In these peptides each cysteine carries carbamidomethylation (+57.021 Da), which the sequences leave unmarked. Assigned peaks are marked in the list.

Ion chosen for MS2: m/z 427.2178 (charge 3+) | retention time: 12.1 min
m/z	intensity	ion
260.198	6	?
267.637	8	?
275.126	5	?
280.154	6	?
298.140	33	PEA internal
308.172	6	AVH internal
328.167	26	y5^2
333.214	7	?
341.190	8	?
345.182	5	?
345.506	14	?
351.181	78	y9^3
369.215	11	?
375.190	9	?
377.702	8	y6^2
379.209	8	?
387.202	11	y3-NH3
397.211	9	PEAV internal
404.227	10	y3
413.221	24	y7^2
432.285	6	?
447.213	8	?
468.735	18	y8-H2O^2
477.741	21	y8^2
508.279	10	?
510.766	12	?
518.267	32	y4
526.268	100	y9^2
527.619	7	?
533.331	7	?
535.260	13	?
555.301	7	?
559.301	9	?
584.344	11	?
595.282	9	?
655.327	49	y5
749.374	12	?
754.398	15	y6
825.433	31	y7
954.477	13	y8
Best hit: DIPEAVHNTQR [high, 99%]
Chemical formula: C53H86N18O19
Precursor mass error: -0.1 ppm
Explained intensity: 71%
Cleavages seen: 7 of 10
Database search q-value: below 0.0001
Source protein: DNA polymerase III subunit alpha (dnaE, Q1D042)
Protein positions: 254-264
Taxon: Myxococcus xanthus
Observed mass: 1278.632 Da
Order taken from the database: D1-I2, T9-R11

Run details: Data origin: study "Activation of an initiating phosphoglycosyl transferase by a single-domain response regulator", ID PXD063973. Derived from Myxococcus xanthus DK 1622. Sample conditions: strain: DK1622 background; material: cells. Digestion of the proteins employed trypsin. Acquired on Orbitrap Exploris 480 with HCD.